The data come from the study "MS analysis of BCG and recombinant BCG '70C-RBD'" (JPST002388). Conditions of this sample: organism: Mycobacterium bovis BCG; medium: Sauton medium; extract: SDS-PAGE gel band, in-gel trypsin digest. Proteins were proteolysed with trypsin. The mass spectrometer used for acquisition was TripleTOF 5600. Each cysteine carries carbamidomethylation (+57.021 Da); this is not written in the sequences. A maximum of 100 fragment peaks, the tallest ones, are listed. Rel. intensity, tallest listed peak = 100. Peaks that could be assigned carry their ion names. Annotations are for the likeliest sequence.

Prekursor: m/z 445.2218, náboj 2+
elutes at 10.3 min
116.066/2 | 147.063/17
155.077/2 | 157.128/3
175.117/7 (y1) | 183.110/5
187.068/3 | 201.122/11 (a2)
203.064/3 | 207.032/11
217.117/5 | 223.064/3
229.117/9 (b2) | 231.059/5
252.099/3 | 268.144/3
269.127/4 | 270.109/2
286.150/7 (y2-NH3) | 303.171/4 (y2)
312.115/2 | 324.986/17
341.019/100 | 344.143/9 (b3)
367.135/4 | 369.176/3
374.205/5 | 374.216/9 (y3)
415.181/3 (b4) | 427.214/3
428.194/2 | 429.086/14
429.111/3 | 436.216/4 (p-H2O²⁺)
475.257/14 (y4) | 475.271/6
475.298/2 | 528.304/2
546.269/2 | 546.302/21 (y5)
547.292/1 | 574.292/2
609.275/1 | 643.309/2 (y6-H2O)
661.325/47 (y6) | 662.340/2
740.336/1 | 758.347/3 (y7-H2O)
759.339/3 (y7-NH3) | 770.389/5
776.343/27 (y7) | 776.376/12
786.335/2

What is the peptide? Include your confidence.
{"LDDATAQR": 0.99}

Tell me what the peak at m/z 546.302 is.
It is y5 at m/z 546.302: the last 5 residues (ATAQR), charge 1+.